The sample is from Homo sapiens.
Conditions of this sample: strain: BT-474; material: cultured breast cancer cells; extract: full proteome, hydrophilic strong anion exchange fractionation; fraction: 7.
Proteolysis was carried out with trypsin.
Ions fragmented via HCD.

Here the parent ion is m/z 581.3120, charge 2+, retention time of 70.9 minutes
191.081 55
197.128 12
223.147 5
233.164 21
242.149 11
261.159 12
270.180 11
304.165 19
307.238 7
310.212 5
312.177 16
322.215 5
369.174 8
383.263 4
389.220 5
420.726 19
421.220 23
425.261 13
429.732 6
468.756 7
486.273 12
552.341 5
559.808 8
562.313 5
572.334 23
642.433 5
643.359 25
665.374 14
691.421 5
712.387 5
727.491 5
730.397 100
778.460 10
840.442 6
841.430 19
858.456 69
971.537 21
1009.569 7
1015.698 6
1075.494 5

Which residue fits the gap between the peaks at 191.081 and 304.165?
The interval measures 113.084 and matches leucine or isoleucine (L/I), residue mass 113.084.

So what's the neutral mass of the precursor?
First m/z − 1.00728, then × 2: 1160.609 Da.

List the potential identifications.
(+43.01)-FLQSAFLHR - 0.99

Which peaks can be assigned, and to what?
312.177: y2; 425.261: y3; 572.334: y4; 730.397: y6; 858.456: y7; 429.732: y7++; 971.537: y8; 486.273: y8++; 191.081: b1; 304.165: b2; 712.387: y6-H2O; 840.442: y7-H2O; 841.430: y7-NH3; 420.726: y7-H2O++; 421.220: y7-NH3++; 233.164: internal FL-CO; 242.149: internal LQ; 261.159: internal FL

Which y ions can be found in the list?
y2, y3, y4, y6, y7 and y8.

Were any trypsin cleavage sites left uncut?
No.